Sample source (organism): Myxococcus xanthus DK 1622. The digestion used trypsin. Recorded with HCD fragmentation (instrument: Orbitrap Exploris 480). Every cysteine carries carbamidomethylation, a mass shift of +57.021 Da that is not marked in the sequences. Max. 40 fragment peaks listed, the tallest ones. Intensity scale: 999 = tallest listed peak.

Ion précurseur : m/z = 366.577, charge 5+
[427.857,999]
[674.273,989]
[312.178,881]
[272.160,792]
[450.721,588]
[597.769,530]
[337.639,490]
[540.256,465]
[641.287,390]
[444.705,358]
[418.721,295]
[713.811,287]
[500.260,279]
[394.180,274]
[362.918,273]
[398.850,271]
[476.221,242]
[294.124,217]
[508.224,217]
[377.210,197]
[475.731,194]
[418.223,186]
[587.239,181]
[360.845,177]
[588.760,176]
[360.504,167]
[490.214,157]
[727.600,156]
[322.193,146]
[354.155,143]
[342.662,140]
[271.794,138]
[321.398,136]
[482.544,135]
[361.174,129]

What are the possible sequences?
- TVAIYSDEDRTHEHR | confident

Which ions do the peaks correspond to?
427.857 y10³⁺
312.178 y2
272.160 b3
597.769 y9²⁺
540.256 y8²⁺
641.287 y10²⁺
713.811 y11-H2O²⁺
398.850 y9³⁺
475.731 y7²⁺
418.223 y6²⁺
588.760 y9-H2O²⁺
360.504 y8³⁺